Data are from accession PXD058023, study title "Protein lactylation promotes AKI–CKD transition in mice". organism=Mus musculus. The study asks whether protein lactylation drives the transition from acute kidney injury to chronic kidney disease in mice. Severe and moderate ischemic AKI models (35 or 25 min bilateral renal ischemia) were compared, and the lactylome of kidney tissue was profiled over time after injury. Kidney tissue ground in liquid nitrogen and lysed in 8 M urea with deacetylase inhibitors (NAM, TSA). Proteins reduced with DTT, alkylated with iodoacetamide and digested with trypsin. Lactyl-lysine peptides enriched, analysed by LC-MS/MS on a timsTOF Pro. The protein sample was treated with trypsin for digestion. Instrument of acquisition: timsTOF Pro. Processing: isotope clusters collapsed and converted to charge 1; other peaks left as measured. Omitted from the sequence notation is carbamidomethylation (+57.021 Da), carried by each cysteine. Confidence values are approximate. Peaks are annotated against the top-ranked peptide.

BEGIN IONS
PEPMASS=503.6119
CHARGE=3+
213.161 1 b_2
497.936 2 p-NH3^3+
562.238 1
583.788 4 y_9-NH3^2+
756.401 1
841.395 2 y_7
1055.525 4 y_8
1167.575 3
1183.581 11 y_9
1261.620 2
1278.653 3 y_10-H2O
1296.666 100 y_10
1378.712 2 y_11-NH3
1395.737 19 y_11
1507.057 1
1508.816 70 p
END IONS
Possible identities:
- IVLQK(+86.04)YHTINGH (tentative)
Precursor neutral mass: 1507.814 Da